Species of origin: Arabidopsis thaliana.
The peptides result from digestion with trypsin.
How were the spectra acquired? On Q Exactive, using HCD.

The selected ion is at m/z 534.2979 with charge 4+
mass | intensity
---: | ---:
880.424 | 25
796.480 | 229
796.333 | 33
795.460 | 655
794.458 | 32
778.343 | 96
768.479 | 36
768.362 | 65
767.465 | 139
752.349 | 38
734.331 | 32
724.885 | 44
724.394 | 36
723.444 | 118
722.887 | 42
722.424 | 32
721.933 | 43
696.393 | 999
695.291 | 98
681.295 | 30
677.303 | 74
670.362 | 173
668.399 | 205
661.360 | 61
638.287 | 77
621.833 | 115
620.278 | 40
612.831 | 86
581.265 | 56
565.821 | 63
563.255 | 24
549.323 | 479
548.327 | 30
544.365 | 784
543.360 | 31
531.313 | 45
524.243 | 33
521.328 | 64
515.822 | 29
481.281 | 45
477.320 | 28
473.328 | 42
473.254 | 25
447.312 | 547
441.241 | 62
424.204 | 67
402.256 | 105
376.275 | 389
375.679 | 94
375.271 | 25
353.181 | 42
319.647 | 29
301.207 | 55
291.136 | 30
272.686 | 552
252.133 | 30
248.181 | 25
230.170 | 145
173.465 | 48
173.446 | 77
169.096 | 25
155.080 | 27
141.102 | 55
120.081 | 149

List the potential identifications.
(tmt)-ATFFVPPGTGGGGGGTPAK(tmt), 99%

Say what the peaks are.
696.393,b_4
544.365,y_3
795.460,b_5
272.686,y_3^2+
447.312,y_2
549.323,b_3
376.275,y_1
668.399,a_4
670.362,y_14^2+
120.081,Imm-F
230.170,whole tag
767.465,a_5
621.833,y_13^2+
402.256,b_2
612.831,y_13-18^2+
521.328,a_3
661.360,y_14-18^2+
141.102,internal PA-28
301.207,b_1
531.313,b_3-18
353.181,internal PPGT
252.133,internal PPG
155.080,internal PG
169.096,internal PA

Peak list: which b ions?
b1, b2, b3, b4 and b5.